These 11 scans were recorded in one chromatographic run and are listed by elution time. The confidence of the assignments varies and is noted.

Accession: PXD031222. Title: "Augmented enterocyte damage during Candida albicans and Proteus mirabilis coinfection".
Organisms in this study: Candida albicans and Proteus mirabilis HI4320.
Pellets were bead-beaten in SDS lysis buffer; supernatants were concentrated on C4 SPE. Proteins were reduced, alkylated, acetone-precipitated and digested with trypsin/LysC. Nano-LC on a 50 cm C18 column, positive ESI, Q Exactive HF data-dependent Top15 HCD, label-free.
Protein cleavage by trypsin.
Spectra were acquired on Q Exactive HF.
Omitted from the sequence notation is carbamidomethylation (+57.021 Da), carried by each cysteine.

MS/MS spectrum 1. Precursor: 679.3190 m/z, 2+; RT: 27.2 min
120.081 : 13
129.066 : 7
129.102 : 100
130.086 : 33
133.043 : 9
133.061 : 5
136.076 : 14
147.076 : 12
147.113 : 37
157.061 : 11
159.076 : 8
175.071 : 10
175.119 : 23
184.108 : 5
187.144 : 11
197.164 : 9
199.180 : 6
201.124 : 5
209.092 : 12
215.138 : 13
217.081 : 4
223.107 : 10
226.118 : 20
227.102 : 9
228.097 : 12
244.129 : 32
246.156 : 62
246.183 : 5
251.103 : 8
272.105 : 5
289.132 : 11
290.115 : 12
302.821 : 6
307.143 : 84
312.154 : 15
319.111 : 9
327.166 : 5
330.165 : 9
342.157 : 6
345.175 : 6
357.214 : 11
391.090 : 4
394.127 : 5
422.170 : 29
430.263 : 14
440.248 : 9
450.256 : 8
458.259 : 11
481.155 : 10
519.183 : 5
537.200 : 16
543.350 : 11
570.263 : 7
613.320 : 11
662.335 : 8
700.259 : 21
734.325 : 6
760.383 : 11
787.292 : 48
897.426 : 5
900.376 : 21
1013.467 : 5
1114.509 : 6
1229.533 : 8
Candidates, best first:
1. KDTLISYDDCK, 99%
PTMs: only the fixed ones
Monoisotopic mass: 1356.6231 Da
Peak annotations:
120.081 : 13 unassigned
129.066 : 7 unassigned
129.102 : 100 y1-H2O
130.086 : 33 y1-NH3
133.043 : 9 imm C(cam)
133.061 : 5 unassigned
136.076 : 14 imm Y
147.076 : 12 unassigned
147.113 : 37 y1
157.061 : 11 unassigned
159.076 : 8 unassigned
175.071 : 10 unassigned
175.119 : 23 unassigned
184.108 : 5 unassigned
187.144 : 11 int(TL-CO)
197.164 : 9 unassigned
199.180 : 6 unassigned
201.124 : 5 int(IS)
209.092 : 12 unassigned
215.138 : 13 int(TL)
217.081 : 4 int(DT)
223.107 : 10 int(SY-CO)
226.118 : 20 b2-H2O
227.102 : 9 b2-NH3
228.097 : 12 unassigned
244.129 : 32 b2
246.156 : 62 unassigned
246.183 : 5 unassigned
251.103 : 8 int(SY)
272.105 : 5 unassigned
289.132 : 11 y2-H2O
290.115 : 12 y2-NH3
302.821 : 6 unassigned
307.143 : 84 y2
312.154 : 15 int(DTL-H2O)
319.111 : 9 unassigned
327.166 : 5 b3-H2O
330.165 : 9 int(DTL)
342.157 : 6 unassigned
345.175 : 6 b3
357.214 : 11 unassigned
391.090 : 4 int(DDC)
394.127 : 5 int(YDD)
422.170 : 29 y3
430.263 : 14 a4
440.248 : 9 b4-H2O
450.256 : 8 unassigned
458.259 : 11 b4
481.155 : 10 int(SYDD)
519.183 : 5 y4-H2O
537.200 : 16 y4
543.350 : 11 unassigned
570.263 : 7 unassigned
613.320 : 11 unassigned
662.335 : 8 unassigned
700.259 : 21 y5
734.325 : 6 unassigned
760.383 : 11 unassigned
787.292 : 48 y6
897.426 : 5 unassigned
900.376 : 21 y7
1013.467 : 5 y8
1114.509 : 6 y9
1229.533 : 8 y10

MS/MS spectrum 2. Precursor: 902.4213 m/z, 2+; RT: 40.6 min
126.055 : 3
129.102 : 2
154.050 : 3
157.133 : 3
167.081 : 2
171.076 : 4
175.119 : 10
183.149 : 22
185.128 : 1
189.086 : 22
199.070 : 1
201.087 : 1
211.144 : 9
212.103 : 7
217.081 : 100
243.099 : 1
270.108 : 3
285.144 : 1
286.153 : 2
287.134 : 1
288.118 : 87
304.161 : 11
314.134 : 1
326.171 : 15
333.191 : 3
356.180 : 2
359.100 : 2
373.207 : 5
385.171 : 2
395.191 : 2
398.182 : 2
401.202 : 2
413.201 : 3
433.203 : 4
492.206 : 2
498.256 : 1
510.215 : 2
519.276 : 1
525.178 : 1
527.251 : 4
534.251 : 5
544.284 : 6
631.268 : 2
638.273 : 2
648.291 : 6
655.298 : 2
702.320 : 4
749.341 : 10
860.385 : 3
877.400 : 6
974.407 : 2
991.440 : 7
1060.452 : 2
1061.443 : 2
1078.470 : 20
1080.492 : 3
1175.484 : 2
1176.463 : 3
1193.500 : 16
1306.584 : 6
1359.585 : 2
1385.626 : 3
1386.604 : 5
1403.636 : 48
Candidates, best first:
1. SEALPLDSNQTNTEER, 99%
PTMs: none
Monoisotopic mass: 1802.8282 Da
Peak annotations:
126.055 : 3 unassigned
129.102 : 2 unassigned
154.050 : 3 unassigned
157.133 : 3 int(AL-CO)
167.081 : 2 unassigned
171.076 : 4 unassigned
175.119 : 10 y1
183.149 : 22 int(LP-CO)
185.128 : 1 int(AL)
189.086 : 22 a2
199.070 : 1 b2-H2O
201.087 : 1 int(EA)
211.144 : 9 int(LP)
212.103 : 7 unassigned
217.081 : 100 b2
243.099 : 1 unassigned
270.108 : 3 b3-H2O
285.144 : 1 unassigned
286.153 : 2 y2-H2O
287.134 : 1 y2-NH3
288.118 : 87 b3
304.161 : 11 y2
314.134 : 1 unassigned
326.171 : 15 int(PLD)
333.191 : 3 unassigned
356.180 : 2 unassigned
359.100 : 2 unassigned
373.207 : 5 a4
385.171 : 2 unassigned
395.191 : 2 unassigned
398.182 : 2 unassigned
401.202 : 2 b4
413.201 : 3 int(PLDS)
433.203 : 4 y3
492.206 : 2 unassigned
498.256 : 1 b5
510.215 : 2 unassigned
519.276 : 1 unassigned
525.178 : 1 unassigned
527.251 : 4 unassigned
534.251 : 5 y4
544.284 : 6 unassigned
631.268 : 2 y5-NH3
638.273 : 2 unassigned
648.291 : 6 y5
655.298 : 2 unassigned
702.320 : 4 y12++
749.341 : 10 y6
860.385 : 3 unassigned
877.400 : 6 y7
974.407 : 2 y8-NH3
991.440 : 7 y8
1060.452 : 2 unassigned
1061.443 : 2 y9-NH3
1078.470 : 20 y9
1080.492 : 3 unassigned
1175.484 : 2 y10-H2O
1176.463 : 3 y10-NH3
1193.500 : 16 y10
1306.584 : 6 y11
1359.585 : 2 unassigned
1385.626 : 3 y12-H2O
1386.604 : 5 y12-NH3
1403.636 : 48 y12

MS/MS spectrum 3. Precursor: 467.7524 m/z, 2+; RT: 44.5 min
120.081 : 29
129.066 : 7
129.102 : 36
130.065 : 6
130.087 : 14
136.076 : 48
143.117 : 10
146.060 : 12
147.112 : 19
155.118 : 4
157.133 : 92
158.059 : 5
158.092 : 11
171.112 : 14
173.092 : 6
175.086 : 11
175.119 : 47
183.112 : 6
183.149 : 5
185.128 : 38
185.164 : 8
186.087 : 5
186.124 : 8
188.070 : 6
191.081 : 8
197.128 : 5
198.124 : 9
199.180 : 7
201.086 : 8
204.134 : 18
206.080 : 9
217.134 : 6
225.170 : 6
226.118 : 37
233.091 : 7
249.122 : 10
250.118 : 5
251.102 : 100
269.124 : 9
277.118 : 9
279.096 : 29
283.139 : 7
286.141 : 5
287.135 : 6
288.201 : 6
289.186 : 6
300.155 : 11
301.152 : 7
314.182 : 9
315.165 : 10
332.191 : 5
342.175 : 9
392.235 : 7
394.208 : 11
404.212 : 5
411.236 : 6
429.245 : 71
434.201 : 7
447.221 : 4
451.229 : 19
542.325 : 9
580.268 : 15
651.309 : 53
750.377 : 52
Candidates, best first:
1. AIVAEFER, 99%
PTMs: none
Monoisotopic mass: 933.4920 Da
Peak annotations:
120.081 : 29 imm F
129.066 : 7 unassigned
129.102 : 36 unassigned
130.065 : 6 unassigned
130.087 : 14 unassigned
136.076 : 48 unassigned
143.117 : 10 unassigned
146.060 : 12 unassigned
147.112 : 19 unassigned
155.118 : 4 unassigned
157.133 : 92 a2
158.059 : 5 unassigned
158.092 : 11 y1-NH3
171.112 : 14 unassigned
173.092 : 6 unassigned
175.086 : 11 unassigned
175.119 : 47 y1
183.112 : 6 unassigned
183.149 : 5 unassigned
185.128 : 38 b2
185.164 : 8 unassigned
186.087 : 5 unassigned
186.124 : 8 unassigned
188.070 : 6 unassigned
191.081 : 8 unassigned
197.128 : 5 unassigned
198.124 : 9 unassigned
199.180 : 7 unassigned
201.086 : 8 unassigned
204.134 : 18 unassigned
206.080 : 9 unassigned
217.134 : 6 unassigned
225.170 : 6 unassigned
226.118 : 37 unassigned
233.091 : 7 unassigned
249.122 : 10 unassigned
250.118 : 5 unassigned
251.102 : 100 unassigned
269.124 : 9 unassigned
277.118 : 9 unassigned
279.096 : 29 unassigned
283.139 : 7 unassigned
286.141 : 5 unassigned
287.135 : 6 y2-NH3
288.201 : 6 unassigned
289.186 : 6 unassigned
300.155 : 11 int(VAE)
301.152 : 7 unassigned
314.182 : 9 unassigned
315.165 : 10 unassigned
332.191 : 5 unassigned
342.175 : 9 unassigned
392.235 : 7 unassigned
394.208 : 11 unassigned
404.212 : 5 unassigned
411.236 : 6 unassigned
429.245 : 71 unassigned
434.201 : 7 y3-NH3
447.221 : 4 int(VAEF)
451.229 : 19 y3
542.325 : 9 unassigned
580.268 : 15 y4
651.309 : 53 y5
750.377 : 52 y6

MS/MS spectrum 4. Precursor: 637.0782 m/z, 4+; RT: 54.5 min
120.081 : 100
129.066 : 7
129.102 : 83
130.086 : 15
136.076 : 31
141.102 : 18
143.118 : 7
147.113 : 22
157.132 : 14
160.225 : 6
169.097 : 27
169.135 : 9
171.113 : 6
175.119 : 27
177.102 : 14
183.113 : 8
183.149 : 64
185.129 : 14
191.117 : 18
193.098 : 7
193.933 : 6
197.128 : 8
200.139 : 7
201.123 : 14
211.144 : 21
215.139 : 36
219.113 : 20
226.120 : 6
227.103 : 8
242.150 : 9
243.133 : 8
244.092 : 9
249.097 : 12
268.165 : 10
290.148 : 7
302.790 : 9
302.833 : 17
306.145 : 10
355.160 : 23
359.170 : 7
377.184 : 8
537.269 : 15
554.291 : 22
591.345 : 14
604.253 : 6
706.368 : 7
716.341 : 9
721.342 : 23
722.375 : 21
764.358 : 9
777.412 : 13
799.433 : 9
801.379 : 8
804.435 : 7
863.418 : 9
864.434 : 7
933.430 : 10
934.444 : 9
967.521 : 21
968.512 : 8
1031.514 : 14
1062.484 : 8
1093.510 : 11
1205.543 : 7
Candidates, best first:
1. KAPEQPAISAFALQDNSADTTNKK, 90%
PTMs: none
Monoisotopic mass: 2544.2820 Da
Peak annotations:
120.081 : 100 imm F
129.066 : 7 unassigned
129.102 : 83 y1-H2O
130.086 : 15 y1-NH3
136.076 : 31 unassigned
141.102 : 18 unassigned
143.118 : 7 unassigned
147.113 : 22 y1
157.132 : 14 unassigned
160.225 : 6 unassigned
169.097 : 27 unassigned
169.135 : 9 unassigned
171.113 : 6 unassigned
175.119 : 27 unassigned
177.102 : 14 unassigned
183.113 : 8 b2-NH3
183.149 : 64 unassigned
185.129 : 14 unassigned
191.117 : 18 unassigned
193.098 : 7 unassigned
193.933 : 6 unassigned
197.128 : 8 unassigned
200.139 : 7 b2
201.123 : 14 unassigned
211.144 : 21 unassigned
215.139 : 36 unassigned
219.113 : 20 unassigned
226.120 : 6 unassigned
227.103 : 8 unassigned
242.150 : 9 unassigned
243.133 : 8 unassigned
244.092 : 9 unassigned
249.097 : 12 unassigned
268.165 : 10 unassigned
290.148 : 7 int(AFA)
302.790 : 9 unassigned
302.833 : 17 unassigned
306.145 : 10 int(SAF)
355.160 : 23 int(PEQ)
359.170 : 7 unassigned
377.184 : 8 int(SAFA)
537.269 : 15 b5-NH3
554.291 : 22 b5
591.345 : 14 y5
604.253 : 6 unassigned
706.368 : 7 y6
716.341 : 9 unassigned
721.342 : 23 unassigned
722.375 : 21 b7
764.358 : 9 unassigned
777.412 : 13 y7
799.433 : 9 unassigned
801.379 : 8 unassigned
804.435 : 7 unassigned
863.418 : 9 unassigned
864.434 : 7 y8
933.430 : 10 unassigned
934.444 : 9 unassigned
967.521 : 21 unassigned
968.512 : 8 unassigned
1031.514 : 14 unassigned
1062.484 : 8 unassigned
1093.510 : 11 y10
1205.543 : 7 unassigned

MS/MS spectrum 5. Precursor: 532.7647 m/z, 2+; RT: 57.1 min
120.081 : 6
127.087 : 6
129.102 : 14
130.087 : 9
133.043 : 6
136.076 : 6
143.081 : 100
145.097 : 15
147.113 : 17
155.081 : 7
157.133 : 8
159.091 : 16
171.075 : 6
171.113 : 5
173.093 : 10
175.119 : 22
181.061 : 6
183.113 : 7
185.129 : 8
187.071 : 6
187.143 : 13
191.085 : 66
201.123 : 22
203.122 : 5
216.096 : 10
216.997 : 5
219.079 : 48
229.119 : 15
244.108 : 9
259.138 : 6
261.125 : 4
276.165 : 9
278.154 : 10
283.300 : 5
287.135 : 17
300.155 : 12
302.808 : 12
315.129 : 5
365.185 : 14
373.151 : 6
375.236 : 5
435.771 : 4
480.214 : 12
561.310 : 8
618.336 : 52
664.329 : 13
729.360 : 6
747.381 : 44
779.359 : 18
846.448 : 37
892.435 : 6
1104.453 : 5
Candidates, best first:
1. SMVEGWVTR, 99%
PTMs: none
Monoisotopic mass: 1063.5121 Da
Peak annotations:
120.081 : 6 unassigned
127.087 : 6 unassigned
129.102 : 14 unassigned
130.087 : 9 unassigned
133.043 : 6 unassigned
136.076 : 6 unassigned
143.081 : 100 unassigned
145.097 : 15 unassigned
147.113 : 17 unassigned
155.081 : 7 unassigned
157.133 : 8 unassigned
159.091 : 16 imm W
171.075 : 6 unassigned
171.113 : 5 unassigned
173.093 : 10 unassigned
175.119 : 22 y1
181.061 : 6 unassigned
183.113 : 7 int(VT-H2O)
185.129 : 8 unassigned
187.071 : 6 int(EG)
187.143 : 13 unassigned
191.085 : 66 a2
201.123 : 22 int(VT)
203.122 : 5 unassigned
216.096 : 10 unassigned
216.997 : 5 unassigned
219.079 : 48 b2
229.119 : 15 int(VE)
244.108 : 9 int(GW)
259.138 : 6 y2-NH3
261.125 : 4 unassigned
276.165 : 9 y2
278.154 : 10 unassigned
283.300 : 5 unassigned
287.135 : 17 unassigned
300.155 : 12 unassigned
302.808 : 12 unassigned
315.129 : 5 unassigned
365.185 : 14 y6-H2O++
373.151 : 6 int(EGW)
375.236 : 5 y3
435.771 : 4 unassigned
480.214 : 12 unassigned
561.310 : 8 y4
618.336 : 52 y5
664.329 : 13 unassigned
729.360 : 6 y6-H2O
747.381 : 44 y6
779.359 : 18 unassigned
846.448 : 37 y7
892.435 : 6 unassigned
1104.453 : 5 unassigned

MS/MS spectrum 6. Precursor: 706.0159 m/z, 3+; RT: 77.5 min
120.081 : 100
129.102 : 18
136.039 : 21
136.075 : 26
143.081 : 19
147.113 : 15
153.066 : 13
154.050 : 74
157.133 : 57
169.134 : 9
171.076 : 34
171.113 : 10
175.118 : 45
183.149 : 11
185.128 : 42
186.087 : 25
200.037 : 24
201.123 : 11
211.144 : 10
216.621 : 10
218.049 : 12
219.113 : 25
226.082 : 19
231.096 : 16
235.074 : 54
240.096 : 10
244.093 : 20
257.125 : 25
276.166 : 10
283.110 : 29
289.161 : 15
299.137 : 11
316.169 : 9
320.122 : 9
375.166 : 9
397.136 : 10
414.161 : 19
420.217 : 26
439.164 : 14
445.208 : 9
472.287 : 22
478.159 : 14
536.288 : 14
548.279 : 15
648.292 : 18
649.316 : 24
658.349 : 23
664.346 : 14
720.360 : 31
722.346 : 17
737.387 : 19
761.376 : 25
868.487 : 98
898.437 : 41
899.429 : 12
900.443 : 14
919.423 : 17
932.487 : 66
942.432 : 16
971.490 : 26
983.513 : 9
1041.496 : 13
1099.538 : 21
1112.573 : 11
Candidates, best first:
1. ALISTNETGMTVHLTEENR, 90%
PTMs: none
Monoisotopic mass: 2115.0266 Da
Peak annotations:
120.081 : 100 unassigned
129.102 : 18 unassigned
136.039 : 21 unassigned
136.075 : 26 unassigned
143.081 : 19 unassigned
147.113 : 15 unassigned
153.066 : 13 unassigned
154.050 : 74 unassigned
157.133 : 57 a2
169.134 : 9 unassigned
171.076 : 34 unassigned
171.113 : 10 unassigned
175.118 : 45 y1
183.149 : 11 unassigned
185.128 : 42 b2
186.087 : 25 unassigned
200.037 : 24 unassigned
201.123 : 11 unassigned
211.144 : 10 unassigned
216.621 : 10 unassigned
218.049 : 12 unassigned
219.113 : 25 unassigned
226.082 : 19 unassigned
231.096 : 16 unassigned
235.074 : 54 unassigned
240.096 : 10 unassigned
244.093 : 20 unassigned
257.125 : 25 unassigned
276.166 : 10 unassigned
283.110 : 29 unassigned
289.161 : 15 y2
299.137 : 11 unassigned
316.169 : 9 unassigned
320.122 : 9 unassigned
375.166 : 9 unassigned
397.136 : 10 unassigned
414.161 : 19 unassigned
420.217 : 26 unassigned
439.164 : 14 unassigned
445.208 : 9 unassigned
472.287 : 22 unassigned
478.159 : 14 unassigned
536.288 : 14 unassigned
548.279 : 15 unassigned
648.292 : 18 y5
649.316 : 24 unassigned
658.349 : 23 unassigned
664.346 : 14 unassigned
720.360 : 31 unassigned
722.346 : 17 unassigned
737.387 : 19 unassigned
761.376 : 25 y6
868.487 : 98 unassigned
898.437 : 41 y7
899.429 : 12 unassigned
900.443 : 14 unassigned
919.423 : 17 unassigned
932.487 : 66 unassigned
942.432 : 16 unassigned
971.490 : 26 unassigned
983.513 : 9 unassigned
1041.496 : 13 unassigned
1099.538 : 21 unassigned
1112.573 : 11 unassigned
Apparently also in the isolation window: SM[+15.9949]QDPIADM[+15.9949]LTR/2 at m/z 705.32, with b2 (235.074), y2 (276.166), b4 (478.159), y4 (536.288), y6 (722.346), y8 (932.487)

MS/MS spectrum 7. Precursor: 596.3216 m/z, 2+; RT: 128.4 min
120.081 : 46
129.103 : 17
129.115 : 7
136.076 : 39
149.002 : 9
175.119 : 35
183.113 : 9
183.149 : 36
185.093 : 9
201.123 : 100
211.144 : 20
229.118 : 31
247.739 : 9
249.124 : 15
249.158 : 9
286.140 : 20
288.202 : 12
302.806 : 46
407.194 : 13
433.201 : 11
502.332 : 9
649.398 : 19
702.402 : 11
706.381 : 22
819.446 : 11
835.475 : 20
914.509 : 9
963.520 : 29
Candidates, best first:
1. DLGAGEFTILR, 99%
PTMs: none
Monoisotopic mass: 1190.6295 Da
Peak annotations:
120.081 : 46 imm F
129.103 : 17 unassigned
129.115 : 7 imm R
136.076 : 39 unassigned
149.002 : 9 unassigned
175.119 : 35 y1
183.113 : 9 unassigned
183.149 : 36 unassigned
185.093 : 9 unassigned
201.123 : 100 a2
211.144 : 20 unassigned
229.118 : 31 b2
247.739 : 9 unassigned
249.124 : 15 int(FT)
249.158 : 9 unassigned
286.140 : 20 b3
288.202 : 12 y2
302.806 : 46 unassigned
407.194 : 13 unassigned
433.201 : 11 unassigned
502.332 : 9 y4
649.398 : 19 y5
702.402 : 11 unassigned
706.381 : 22 unassigned
819.446 : 11 unassigned
835.475 : 20 y7
914.509 : 9 unassigned
963.520 : 29 y9

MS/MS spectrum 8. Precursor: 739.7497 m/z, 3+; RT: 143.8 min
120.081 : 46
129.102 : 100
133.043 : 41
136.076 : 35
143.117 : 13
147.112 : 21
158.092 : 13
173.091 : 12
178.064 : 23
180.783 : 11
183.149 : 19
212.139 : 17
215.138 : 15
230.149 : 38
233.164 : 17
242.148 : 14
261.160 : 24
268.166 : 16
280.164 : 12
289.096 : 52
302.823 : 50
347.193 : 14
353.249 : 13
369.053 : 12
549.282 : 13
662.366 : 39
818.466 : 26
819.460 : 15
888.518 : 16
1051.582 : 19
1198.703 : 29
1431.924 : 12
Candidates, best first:
1. AGCQLFLTKPLGIGVLTTAEK, 90%
PTMs: only the fixed ones
Monoisotopic mass: 2216.2239 Da
Peak annotations:
120.081 : 46 imm F
129.102 : 100 y1-H2O
133.043 : 41 imm C(cam)
136.076 : 35 unassigned
143.117 : 13 unassigned
147.112 : 21 y1
158.092 : 13 unassigned
173.091 : 12 unassigned
178.064 : 23 unassigned
180.783 : 11 unassigned
183.149 : 19 unassigned
212.139 : 17 unassigned
215.138 : 15 unassigned
230.149 : 38 unassigned
233.164 : 17 unassigned
242.148 : 14 unassigned
261.160 : 24 unassigned
268.166 : 16 int(PLG)
280.164 : 12 unassigned
289.096 : 52 b3
302.823 : 50 unassigned
347.193 : 14 y3
353.249 : 13 unassigned
369.053 : 12 unassigned
549.282 : 13 y5
662.366 : 39 y6
818.466 : 26 y8
819.460 : 15 unassigned
888.518 : 16 unassigned
1051.582 : 19 unassigned
1198.703 : 29 y12
1431.924 : 12 unassigned

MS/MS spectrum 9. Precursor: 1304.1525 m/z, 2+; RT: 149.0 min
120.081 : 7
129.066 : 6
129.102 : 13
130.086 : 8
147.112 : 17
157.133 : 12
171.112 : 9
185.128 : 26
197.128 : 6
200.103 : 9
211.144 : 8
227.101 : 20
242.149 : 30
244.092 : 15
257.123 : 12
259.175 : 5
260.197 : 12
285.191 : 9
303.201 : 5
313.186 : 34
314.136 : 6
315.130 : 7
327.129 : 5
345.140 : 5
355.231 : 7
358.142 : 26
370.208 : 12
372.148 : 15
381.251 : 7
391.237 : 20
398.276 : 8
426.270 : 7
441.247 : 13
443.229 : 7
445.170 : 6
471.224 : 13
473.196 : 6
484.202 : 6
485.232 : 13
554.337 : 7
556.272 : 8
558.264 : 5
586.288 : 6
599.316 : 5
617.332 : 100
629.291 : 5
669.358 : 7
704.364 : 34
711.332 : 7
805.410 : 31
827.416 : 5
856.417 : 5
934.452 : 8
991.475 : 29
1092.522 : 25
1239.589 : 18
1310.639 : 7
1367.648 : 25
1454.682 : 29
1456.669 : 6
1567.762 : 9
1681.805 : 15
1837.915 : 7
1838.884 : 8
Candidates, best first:
1. IALGAQDTGVNLSGAFTGETSPEMLK, 99%
PTMs: none
Monoisotopic mass: 2606.2898 Da
Peak annotations:
120.081 : 7 imm F
129.066 : 6 int(GA)
129.102 : 13 y1-H2O
130.086 : 8 y1-NH3
147.112 : 17 y1
157.133 : 12 a2
171.112 : 9 int(LG)
185.128 : 26 b2
197.128 : 6 unassigned
200.103 : 9 int(AQ)
211.144 : 8 unassigned
227.101 : 20 int(PE)
242.149 : 30 int(ALG)
244.092 : 15 int(QD)
257.123 : 12 int(GAQ)
259.175 : 5 unassigned
260.197 : 12 y2
285.191 : 9 unassigned
303.201 : 5 unassigned
313.186 : 34 int(ALGA)
314.136 : 6 int(SPE)
315.130 : 7 int(AQD)
327.129 : 5 int(QDT-H2O)
345.140 : 5 int(QDT)
355.231 : 7 b4
358.142 : 26 int(PEM)
370.208 : 12 int(LGAQ)
372.148 : 15 int(GAQD)
381.251 : 7 unassigned
391.237 : 20 y3
398.276 : 8 a5
426.270 : 7 b5
441.247 : 13 unassigned
443.229 : 7 unassigned
445.170 : 6 unassigned
471.224 : 13 int(PEML)
473.196 : 6 unassigned
484.202 : 6 unassigned
485.232 : 13 unassigned
554.337 : 7 unassigned
556.272 : 8 unassigned
558.264 : 5 unassigned
586.288 : 6 unassigned
599.316 : 5 y5-H2O
617.332 : 100 y5
629.291 : 5 unassigned
669.358 : 7 b7
704.364 : 34 y6
711.332 : 7 unassigned
805.410 : 31 y7
827.416 : 5 unassigned
856.417 : 5 unassigned
934.452 : 8 y8
991.475 : 29 y9
1092.522 : 25 y10
1239.589 : 18 y11
1310.639 : 7 y12
1367.648 : 25 y13
1454.682 : 29 y14
1456.669 : 6 unassigned
1567.762 : 9 y15
1681.805 : 15 y16
1837.915 : 7 unassigned
1838.884 : 8 unassigned

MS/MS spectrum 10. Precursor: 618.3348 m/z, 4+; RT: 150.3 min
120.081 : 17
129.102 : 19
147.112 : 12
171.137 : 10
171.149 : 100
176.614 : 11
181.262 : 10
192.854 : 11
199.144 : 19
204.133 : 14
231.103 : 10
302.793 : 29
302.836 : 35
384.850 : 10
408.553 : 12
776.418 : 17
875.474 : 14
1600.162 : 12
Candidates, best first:
1. VVSGGTENHLFLLDLVDKDITGK, 60%
2. other, 40%
Peak annotations:
120.081 : 17 imm F
129.102 : 19 y1-H2O
147.112 : 12 y1
171.137 : 10 unassigned
171.149 : 100 a2
176.614 : 11 unassigned
181.262 : 10 unassigned
192.854 : 11 unassigned
199.144 : 19 b2
204.133 : 14 y2
231.103 : 10 unassigned
302.793 : 29 unassigned
302.836 : 35 unassigned
384.850 : 10 unassigned
408.553 : 12 unassigned
776.418 : 17 y7
875.474 : 14 y8
1600.162 : 12 unassigned

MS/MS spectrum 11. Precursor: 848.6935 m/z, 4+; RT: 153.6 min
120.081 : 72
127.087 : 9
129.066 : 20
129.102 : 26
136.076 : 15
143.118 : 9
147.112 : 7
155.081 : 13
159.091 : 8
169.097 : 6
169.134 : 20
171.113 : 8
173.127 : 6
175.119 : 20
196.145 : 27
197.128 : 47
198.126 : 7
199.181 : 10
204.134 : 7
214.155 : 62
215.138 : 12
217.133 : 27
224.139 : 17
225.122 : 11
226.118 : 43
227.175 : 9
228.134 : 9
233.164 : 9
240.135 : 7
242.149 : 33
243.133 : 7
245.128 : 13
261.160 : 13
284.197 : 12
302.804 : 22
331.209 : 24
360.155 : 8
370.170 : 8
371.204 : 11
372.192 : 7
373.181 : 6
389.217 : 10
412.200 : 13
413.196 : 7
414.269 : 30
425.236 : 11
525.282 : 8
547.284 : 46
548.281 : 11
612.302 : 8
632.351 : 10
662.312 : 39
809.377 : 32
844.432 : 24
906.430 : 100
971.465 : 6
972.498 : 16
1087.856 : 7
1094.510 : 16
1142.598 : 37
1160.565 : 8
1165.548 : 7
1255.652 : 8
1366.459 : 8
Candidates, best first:
1. QIFPQWLNIQERPHIVGGLASTPFDSEGVR, 90%
PTMs: none
Monoisotopic mass: 3390.7473 Da
Peak annotations:
120.081 : 72 imm F
127.087 : 9 unassigned
129.066 : 20 unassigned
129.102 : 26 unassigned
136.076 : 15 unassigned
143.118 : 9 int(GL-CO)
147.112 : 7 unassigned
155.081 : 13 unassigned
159.091 : 8 imm W
169.097 : 6 unassigned
169.134 : 20 unassigned
171.113 : 8 int(GL)
173.127 : 6 unassigned
175.119 : 20 y1
196.145 : 27 unassigned
197.128 : 47 unassigned
198.126 : 7 unassigned
199.181 : 10 unassigned
204.134 : 7 unassigned
214.155 : 62 a2
215.138 : 12 unassigned
217.133 : 27 int(FP-CO)
224.139 : 17 b2-H2O
225.122 : 11 b2-NH3
226.118 : 43 int(PQ)
227.175 : 9 unassigned
228.134 : 9 int(LN)
233.164 : 9 int(IF-CO)
240.135 : 7 unassigned
242.149 : 33 b2
243.133 : 7 unassigned
245.128 : 13 int(FP)
261.160 : 13 int(IF)
284.197 : 12 unassigned
302.804 : 22 unassigned
331.209 : 24 y3
360.155 : 8 int(PFD)
370.170 : 8 unassigned
371.204 : 11 b3-H2O
372.192 : 7 b3-NH3
373.181 : 6 unassigned
389.217 : 10 b3
412.200 : 13 int(PQW)
413.196 : 7 unassigned
414.269 : 30 unassigned
425.236 : 11 unassigned
525.282 : 8 int(PQWL)
547.284 : 46 y5
548.281 : 11 unassigned
612.302 : 8 unassigned
632.351 : 10 unassigned
662.312 : 39 y6
809.377 : 32 y7
844.432 : 24 precursor-NH3++++
906.430 : 100 y8
971.465 : 6 unassigned
972.498 : 16 unassigned
1087.856 : 7 unassigned
1094.510 : 16 y10
1142.598 : 37 unassigned
1160.565 : 8 unassigned
1165.548 : 7 y11
1255.652 : 8 unassigned
1366.459 : 8 unassigned